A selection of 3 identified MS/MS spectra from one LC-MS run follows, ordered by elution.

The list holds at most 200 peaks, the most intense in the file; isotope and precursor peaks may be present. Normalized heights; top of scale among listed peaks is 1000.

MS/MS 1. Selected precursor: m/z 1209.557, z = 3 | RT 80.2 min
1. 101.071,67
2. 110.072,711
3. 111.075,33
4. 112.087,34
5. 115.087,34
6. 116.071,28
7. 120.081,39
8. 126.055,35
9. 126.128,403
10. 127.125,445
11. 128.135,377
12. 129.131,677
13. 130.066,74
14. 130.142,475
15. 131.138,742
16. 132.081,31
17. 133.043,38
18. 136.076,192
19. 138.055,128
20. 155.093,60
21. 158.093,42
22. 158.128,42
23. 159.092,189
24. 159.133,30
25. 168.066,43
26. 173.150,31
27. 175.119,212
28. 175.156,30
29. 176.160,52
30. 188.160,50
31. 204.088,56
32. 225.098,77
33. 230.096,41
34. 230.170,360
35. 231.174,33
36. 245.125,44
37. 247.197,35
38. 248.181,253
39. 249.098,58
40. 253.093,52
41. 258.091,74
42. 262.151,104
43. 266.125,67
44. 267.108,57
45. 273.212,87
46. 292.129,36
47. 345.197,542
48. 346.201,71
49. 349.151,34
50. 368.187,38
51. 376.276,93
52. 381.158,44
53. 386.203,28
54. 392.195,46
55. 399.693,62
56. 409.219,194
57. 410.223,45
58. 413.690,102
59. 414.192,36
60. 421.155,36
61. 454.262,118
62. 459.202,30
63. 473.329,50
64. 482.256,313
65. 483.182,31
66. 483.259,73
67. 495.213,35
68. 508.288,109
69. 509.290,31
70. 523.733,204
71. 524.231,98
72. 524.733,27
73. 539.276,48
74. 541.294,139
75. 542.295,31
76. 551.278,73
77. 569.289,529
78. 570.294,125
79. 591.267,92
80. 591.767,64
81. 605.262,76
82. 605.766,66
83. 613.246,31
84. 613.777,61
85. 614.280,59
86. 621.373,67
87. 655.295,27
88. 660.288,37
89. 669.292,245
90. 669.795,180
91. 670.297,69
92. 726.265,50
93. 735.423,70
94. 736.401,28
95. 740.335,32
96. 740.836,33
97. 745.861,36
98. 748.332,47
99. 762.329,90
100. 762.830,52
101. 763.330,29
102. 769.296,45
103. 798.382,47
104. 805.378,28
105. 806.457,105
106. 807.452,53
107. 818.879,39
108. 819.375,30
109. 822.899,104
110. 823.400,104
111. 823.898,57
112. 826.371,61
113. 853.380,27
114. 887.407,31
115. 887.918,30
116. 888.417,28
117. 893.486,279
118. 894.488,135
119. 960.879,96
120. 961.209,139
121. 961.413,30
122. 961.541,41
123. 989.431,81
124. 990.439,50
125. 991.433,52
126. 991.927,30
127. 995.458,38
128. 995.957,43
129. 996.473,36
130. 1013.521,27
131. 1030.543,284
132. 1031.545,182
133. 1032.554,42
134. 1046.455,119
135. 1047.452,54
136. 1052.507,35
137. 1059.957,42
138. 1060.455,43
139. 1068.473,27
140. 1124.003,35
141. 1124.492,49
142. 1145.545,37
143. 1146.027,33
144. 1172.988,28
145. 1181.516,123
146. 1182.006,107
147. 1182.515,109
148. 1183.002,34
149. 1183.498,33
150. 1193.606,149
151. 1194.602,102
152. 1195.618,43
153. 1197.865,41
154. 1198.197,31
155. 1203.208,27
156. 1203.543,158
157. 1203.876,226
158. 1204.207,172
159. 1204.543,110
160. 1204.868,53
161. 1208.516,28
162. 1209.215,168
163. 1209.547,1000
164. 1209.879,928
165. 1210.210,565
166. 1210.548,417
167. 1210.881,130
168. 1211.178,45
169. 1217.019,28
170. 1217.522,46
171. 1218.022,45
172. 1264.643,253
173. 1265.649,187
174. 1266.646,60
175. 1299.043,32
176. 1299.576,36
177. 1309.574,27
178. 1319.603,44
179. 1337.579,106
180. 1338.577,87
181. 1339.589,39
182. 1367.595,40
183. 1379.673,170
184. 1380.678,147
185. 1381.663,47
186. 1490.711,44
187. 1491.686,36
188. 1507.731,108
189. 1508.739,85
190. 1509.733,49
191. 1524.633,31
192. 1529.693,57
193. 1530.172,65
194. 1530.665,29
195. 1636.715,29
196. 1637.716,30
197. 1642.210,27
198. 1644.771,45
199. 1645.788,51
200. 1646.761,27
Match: [+229.1629]-DHSPC[+57.0215]YGYQWLSEEHQDAYHSANLVFSR as its M+1 isotope - almost certain
Formula: C158[13C]4H226N43[15N]O50S; Protein match: Alpha-2-macroglobulin (A2M, Q7SIH1); Residues: 427-454; Residues whose order the peaks leave open: P4-C5, S12-E14, A22-N23
Fragment assignments: 101.07 -> Q immonium; 110.07 -> H immonium; 111.08 -> H immonium+i; 112.09 -> R-NH3 immonium; 120.08 -> F immonium; 126.13 -> reporter ion; 127.13 -> reporter ion; 128.14 -> reporter ion; 129.13 -> reporter ion; 130.14 -> reporter ion; 131.14 -> reporter ion; 133.04 -> C(cam) immonium; 136.08 -> Y immonium; 158.09 -> y1-NH3; 159.09 -> W immonium; 175.12 -> y1; 225.10 -> HS internal; 230.10 -> PC[+57.0215]-CO internal; 230.17 -> tag ion; 231.17 -> tag ion+i; 245.13 -> y2-NH3; 249.10 -> EH-H2O internal; 258.09 -> PC[+57.0215] internal; 262.15 -> y2; 266.13 -> HQ internal; 267.11 -> EH internal; 292.13 -> YQ internal; 345.20 -> b1; 346.20 -> b1+i; 349.15 -> GYQ internal; 386.20 -> SANL internal; 392.20 -> y3-NH3; 409.22 -> y3; 410.22 -> y3+i; 413.69 -> b5^2; 414.19 -> b5^2+i; 421.16 -> PC[+57.0215]Y internal; 454.26 -> a2; 459.20 -> AYHS internal; 482.26 -> b2; 483.18 -> SEEH internal; 483.26 -> b2+i; 508.29 -> y4; 509.29 -> y4+i; 523.73 -> b7^2; 524.23 -> b7^2+i; 524.73 -> b7^2+2i; 541.29 -> a3; 542.30 -> a3+i; 551.28 -> b3-H2O; 569.29 -> b3; 570.29 -> b3+i; 605.26 -> b8^2; 605.77 -> b8^2+i; 621.37 -> y5; 660.29 -> b9-H2O^2; 669.29 -> b9^2; 669.80 -> b9^2+i; 670.30 -> b9^2+2i; 745.86 -> y13-NH3^2; 762.33 -> b10^2; 762.83 -> b10^2+i; 763.33 -> b10^2+2i; 769.30 -> PC[+57.0215]YGYQ internal; 798.38 -> a5; 806.46 -> y7; 818.88 -> b11^2; 819.38 -> b11^2+i; 822.90 -> y14^2; 823.40 -> y14^2+i; 823.90 -> y14^2+2i; 826.37 -> b5; 853.38 -> b12-H2O^2; 893.49 -> y8; 894.49 -> y8+i; 989.43 -> b6; 990.44 -> b6+i; 991.43 -> b14^2; 991.93 -> b14^2+i; 995.46 -> y17^2; 995.96 -> y17^2+i; 1013.52 -> y9-NH3; 1030.54 -> y9; 1031.55 -> y9+i; 1032.55 -> y9+2i; 1046.46 -> b7; 1047.45 -> b7+i; 1059.96 -> b15^2; 1060.46 -> b15^2+i; 1124.00 -> b16^2; 1172.99 -> b17-NH3^2; 1181.52 -> b17^2; 1193.61 -> y10; 1194.60 -> y10+i; 1203.21 -> precursor-H2O^3; 1203.54 -> precursor-NH3^3; 1203.88 -> precursor-NH3^3+i; 1204.21 -> precursor-NH3^3+2i; 1204.54 -> precursor-NH3^3+3i; 1209.22 -> precursor^3; 1209.55 -> precursor^3+i; 1209.88 -> precursor^3+2i; 1210.21 -> precursor^3+3i; 1217.02 -> b18^2; 1217.52 -> b18^2+i; 1218.02 -> b18^2+2i; 1264.64 -> y11; 1265.65 -> y11+i; 1266.65 -> y11+2i; 1337.58 -> b9; 1338.58 -> b9+i; 1339.59 -> b9+2i; 1379.67 -> y12; 1380.68 -> y12+i; 1490.71 -> y13-NH3; 1507.73 -> y13; 1508.74 -> y13+i; 1509.73 -> y13+2i

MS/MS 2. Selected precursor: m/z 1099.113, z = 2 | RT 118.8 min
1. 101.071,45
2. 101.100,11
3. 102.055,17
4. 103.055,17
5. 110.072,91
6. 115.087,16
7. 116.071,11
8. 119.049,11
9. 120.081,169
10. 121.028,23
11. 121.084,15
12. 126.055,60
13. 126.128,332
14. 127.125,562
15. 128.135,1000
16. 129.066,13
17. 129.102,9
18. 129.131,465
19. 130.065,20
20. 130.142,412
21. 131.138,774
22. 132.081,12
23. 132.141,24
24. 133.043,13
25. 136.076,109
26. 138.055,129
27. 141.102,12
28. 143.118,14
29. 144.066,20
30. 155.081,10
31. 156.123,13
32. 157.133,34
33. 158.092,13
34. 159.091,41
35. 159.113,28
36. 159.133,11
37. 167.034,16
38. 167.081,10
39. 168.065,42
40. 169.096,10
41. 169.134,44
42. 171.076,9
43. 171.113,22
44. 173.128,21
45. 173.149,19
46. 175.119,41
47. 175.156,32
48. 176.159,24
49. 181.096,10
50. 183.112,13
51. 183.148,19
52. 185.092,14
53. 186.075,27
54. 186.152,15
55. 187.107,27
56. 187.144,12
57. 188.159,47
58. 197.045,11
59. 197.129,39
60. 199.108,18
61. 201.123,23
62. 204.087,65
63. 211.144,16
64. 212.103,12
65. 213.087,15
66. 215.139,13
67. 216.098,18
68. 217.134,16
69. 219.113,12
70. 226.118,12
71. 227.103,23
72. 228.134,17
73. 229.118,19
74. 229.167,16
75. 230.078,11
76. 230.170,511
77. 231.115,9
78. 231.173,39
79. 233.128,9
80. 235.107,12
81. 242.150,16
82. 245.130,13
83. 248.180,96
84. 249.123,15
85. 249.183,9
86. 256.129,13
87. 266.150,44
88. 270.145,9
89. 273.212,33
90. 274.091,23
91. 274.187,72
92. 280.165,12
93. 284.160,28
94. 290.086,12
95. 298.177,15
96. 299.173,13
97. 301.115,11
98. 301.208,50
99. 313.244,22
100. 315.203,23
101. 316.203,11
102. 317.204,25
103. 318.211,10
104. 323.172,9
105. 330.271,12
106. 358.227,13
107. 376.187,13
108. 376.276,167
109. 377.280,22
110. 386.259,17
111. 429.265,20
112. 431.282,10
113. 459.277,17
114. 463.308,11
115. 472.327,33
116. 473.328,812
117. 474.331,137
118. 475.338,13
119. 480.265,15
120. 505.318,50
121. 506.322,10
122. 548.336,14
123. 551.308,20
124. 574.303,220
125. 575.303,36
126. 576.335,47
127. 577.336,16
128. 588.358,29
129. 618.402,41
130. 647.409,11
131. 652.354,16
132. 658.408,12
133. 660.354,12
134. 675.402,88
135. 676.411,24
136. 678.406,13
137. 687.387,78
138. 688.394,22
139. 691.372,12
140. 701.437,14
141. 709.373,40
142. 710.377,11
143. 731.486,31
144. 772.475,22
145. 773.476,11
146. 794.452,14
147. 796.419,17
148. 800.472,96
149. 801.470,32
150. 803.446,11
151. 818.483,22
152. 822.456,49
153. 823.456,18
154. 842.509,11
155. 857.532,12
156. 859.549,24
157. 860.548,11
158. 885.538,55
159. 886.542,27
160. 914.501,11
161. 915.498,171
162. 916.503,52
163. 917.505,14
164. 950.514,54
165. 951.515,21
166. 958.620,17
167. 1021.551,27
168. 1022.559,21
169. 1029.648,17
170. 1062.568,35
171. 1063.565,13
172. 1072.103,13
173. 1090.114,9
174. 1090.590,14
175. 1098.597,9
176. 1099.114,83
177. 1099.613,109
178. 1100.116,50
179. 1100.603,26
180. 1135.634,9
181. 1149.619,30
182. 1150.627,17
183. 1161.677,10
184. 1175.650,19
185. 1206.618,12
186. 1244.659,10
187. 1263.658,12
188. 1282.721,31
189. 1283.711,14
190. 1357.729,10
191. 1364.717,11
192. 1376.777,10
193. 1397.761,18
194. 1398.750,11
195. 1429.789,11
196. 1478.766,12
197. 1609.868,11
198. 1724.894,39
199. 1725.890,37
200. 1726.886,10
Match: [+229.1629]-AGTDLLN[+0.9840]FLSSFIDPK[+229.1629] - almost certain
Formula: C96[13C]8H163N19[15N]2O30; Protein match: Apolipoprotein A-II (APOA2, P81644); Residues: 79-94; Residues whose order the peaks leave open: S10-F12
Fragment assignments: 120.08 -> F immonium; 121.08 -> F immonium+i; 126.13 -> reporter ion; 127.13 -> reporter ion; 128.14 -> reporter ion; 129.13 -> reporter ion; 130.14 -> reporter ion; 131.14 -> reporter ion; 132.14 -> reporter ion+i; 173.13 -> LS-CO internal; 183.11 -> LS-H2O internal; 185.09 -> DP-CO internal; 201.12 -> LS internal; 213.09 -> DP internal; 229.12 -> DL internal; 230.17 -> tag ion; 231.17 -> tag ion+i; 235.11 -> SF internal; 273.21 -> a1; 301.21 -> b1; 358.23 -> b2; 376.19 -> LN[+0.9840]F internal; 376.28 -> y1; 377.28 -> y1+i; 431.28 -> a3; 459.28 -> b3; 473.33 -> y2; 474.33 -> y2+i; 475.34 -> y2+2i; 574.30 -> b4; 575.30 -> b4+i; 588.36 -> y3; 687.39 -> b5; 688.39 -> b5+i; 701.44 -> y4; 772.48 -> a6; 773.48 -> a6+i; 800.47 -> b6; 801.47 -> b6+i; 915.50 -> b7; 916.50 -> b7+i; 917.51 -> b7+2i; 1062.57 -> b8; 1063.57 -> b8+i; 1090.11 -> precursor-H2O^2; 1090.59 -> precursor-NH3^2; 1099.11 -> precursor^2; 1099.61 -> precursor^2+i; 1100.12 -> precursor^2+2i; 1175.65 -> b9; 1282.72 -> y9; 1397.76 -> y10; 1478.77 -> b12-H2O; 1609.87 -> b13; 1724.89 -> b14; 1725.89 -> b14+i; 1726.89 -> b14+2i

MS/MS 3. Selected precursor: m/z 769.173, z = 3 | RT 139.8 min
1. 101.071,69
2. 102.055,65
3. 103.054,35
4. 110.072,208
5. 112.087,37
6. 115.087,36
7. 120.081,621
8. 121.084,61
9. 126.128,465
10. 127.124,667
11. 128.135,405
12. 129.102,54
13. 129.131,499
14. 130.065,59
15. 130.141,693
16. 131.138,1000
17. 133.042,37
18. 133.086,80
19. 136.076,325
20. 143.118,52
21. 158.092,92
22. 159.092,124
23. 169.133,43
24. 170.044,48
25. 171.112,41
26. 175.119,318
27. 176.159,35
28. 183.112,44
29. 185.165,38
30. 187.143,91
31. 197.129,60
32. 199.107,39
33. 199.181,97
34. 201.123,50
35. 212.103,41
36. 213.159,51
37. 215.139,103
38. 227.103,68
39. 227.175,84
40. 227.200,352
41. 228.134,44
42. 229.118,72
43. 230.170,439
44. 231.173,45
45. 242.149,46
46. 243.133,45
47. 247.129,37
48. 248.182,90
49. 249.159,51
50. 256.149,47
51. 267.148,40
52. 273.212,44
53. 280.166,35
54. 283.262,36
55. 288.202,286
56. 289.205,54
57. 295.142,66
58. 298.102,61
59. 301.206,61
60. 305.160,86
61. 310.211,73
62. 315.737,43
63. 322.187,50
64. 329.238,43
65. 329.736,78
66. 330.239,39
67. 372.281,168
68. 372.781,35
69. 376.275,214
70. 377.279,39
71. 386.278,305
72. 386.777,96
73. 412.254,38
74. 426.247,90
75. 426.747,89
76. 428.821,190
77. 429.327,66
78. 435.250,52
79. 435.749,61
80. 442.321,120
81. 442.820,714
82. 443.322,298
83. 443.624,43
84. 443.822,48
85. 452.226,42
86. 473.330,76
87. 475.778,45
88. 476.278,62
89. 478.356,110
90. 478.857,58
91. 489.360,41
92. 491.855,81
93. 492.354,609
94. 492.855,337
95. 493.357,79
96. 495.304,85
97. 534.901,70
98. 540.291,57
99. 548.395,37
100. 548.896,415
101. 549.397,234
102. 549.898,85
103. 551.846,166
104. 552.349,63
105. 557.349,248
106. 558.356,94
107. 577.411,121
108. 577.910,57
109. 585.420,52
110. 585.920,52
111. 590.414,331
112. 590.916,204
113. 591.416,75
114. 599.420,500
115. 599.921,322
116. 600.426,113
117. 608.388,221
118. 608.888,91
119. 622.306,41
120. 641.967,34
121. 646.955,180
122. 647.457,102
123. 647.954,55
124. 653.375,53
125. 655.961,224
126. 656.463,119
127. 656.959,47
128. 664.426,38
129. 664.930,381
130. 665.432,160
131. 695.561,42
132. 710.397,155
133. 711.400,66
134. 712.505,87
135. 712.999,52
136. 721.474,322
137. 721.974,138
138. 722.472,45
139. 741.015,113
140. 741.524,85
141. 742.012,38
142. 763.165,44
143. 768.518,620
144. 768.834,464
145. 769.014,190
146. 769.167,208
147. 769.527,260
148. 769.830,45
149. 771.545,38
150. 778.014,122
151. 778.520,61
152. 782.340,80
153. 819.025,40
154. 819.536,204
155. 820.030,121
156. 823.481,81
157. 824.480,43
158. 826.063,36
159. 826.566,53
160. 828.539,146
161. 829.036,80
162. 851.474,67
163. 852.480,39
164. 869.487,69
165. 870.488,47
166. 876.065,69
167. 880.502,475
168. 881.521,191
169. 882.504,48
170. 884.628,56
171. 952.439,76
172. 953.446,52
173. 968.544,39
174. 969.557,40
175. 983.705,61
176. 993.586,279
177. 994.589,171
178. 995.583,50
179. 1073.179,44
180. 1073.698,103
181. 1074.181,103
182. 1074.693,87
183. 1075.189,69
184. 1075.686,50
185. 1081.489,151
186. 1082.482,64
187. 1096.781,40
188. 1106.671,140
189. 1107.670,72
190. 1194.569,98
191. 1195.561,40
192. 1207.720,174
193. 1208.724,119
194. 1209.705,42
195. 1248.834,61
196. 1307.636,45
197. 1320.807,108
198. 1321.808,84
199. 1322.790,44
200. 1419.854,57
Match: [+229.1629]-AK[+229.1629]LLVLTLLGLGLAFFR as its M+2 isotope - almost certain
Formula: C107[13C]8H193N23[15N]2O23; Protein match: Paraoxonase (PON1, Q2KIW1); Residues: 2-18; Residues whose order the peaks leave open: A14-F15
Fragment assignments: 112.09 -> R-NH3 immonium; 120.08 -> F immonium; 121.08 -> F immonium+i; 126.13 -> reporter ion; 127.12 -> reporter ion; 128.14 -> reporter ion; 129.13 -> reporter ion; 130.14 -> reporter ion; 131.14 -> reporter ion; 143.12 -> LG-CO internal; 158.09 -> y1-NH3; 171.11 -> LG internal; 175.12 -> y1; 185.17 -> LV-CO internal; 187.14 -> LT-CO internal; 197.13 -> LT-H2O internal; 199.18 -> LL-CO internal; 213.16 -> LV internal; 215.14 -> LT internal; 227.18 -> LL internal; 228.13 -> GLG internal; 230.17 -> tag ion; 231.17 -> tag ion+i; 242.15 -> GLA internal; 267.15 -> FF-CO internal; 273.21 -> a1; 295.14 -> FF internal; 301.21 -> b1; 305.16 -> y2-NH3; 322.19 -> y2; 329.74 -> b2^2; 330.24 -> b2^2+i; 386.28 -> b3^2; 386.78 -> b3^2+i; 442.82 -> b4^2; 443.32 -> b4^2+i; 443.82 -> b4^2+2i; 452.23 -> y3-NH3; 492.35 -> b5^2; 492.86 -> b5^2+i; 493.36 -> b5^2+2i; 540.29 -> y4; 548.90 -> b6^2; 549.40 -> b6^2+i; 549.90 -> b6^2+2i; 590.41 -> b7-H2O^2; 590.92 -> b7-H2O^2+i; 591.42 -> b7-H2O^2+2i; 599.42 -> b7^2; 599.92 -> b7^2+i; 600.43 -> b7^2+2i; 646.96 -> b8-H2O^2; 647.46 -> b8-H2O^2+i; 647.95 -> b8-H2O^2+2i; 653.38 -> y5; 655.96 -> b8^2; 656.46 -> b8^2+i; 656.96 -> b8^2+2i; 710.40 -> y6; 711.40 -> y6+i; 712.51 -> b9^2; 741.02 -> b10^2; 771.55 -> b3; 823.48 -> y7; 824.48 -> y7+i; 826.06 -> b12^2; 826.57 -> b12^2+i; 880.50 -> y8; 884.63 -> b4; 983.71 -> b5; 993.59 -> y9; 994.59 -> y9+i; 1096.78 -> b6; 1106.67 -> y10; 1107.67 -> y10+i; 1207.72 -> y11; 1208.72 -> y11+i; 1320.81 -> y12; 1321.81 -> y12+i

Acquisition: Material from Bos taurus was analysed. Digestion: trypsin. Acquired on Q Exactive.